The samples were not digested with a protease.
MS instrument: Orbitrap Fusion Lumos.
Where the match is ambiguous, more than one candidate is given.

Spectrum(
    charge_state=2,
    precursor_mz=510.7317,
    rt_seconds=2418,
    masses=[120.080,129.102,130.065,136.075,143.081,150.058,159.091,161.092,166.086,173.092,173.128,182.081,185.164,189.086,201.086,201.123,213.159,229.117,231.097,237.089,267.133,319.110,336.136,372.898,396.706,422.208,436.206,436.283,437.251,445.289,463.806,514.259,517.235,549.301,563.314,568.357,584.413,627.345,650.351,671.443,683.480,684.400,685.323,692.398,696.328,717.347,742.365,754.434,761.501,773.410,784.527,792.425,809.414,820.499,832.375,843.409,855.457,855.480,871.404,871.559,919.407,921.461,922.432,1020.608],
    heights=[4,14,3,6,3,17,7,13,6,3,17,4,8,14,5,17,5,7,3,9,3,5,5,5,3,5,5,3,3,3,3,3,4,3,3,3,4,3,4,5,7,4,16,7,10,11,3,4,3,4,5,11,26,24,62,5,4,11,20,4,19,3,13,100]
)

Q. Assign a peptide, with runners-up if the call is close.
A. TSDGRPAWM, probability 99%

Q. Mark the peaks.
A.
  150.058 y1
  336.136 y2
  717.347 y6
  832.375 y7
  919.407 y8
  189.086 b2
  517.235 b5
  685.323 b7
  871.404 b8
  436.206 b8++
  161.092 a2
  843.409 a8
  159.091 imm(W)
Probably co-isolated: SIKKLITSM (2+), giving b2 201.123, y2 237.089, b6 683.480, y6 692.398, b7 784.527, y7 820.499, b8 871.559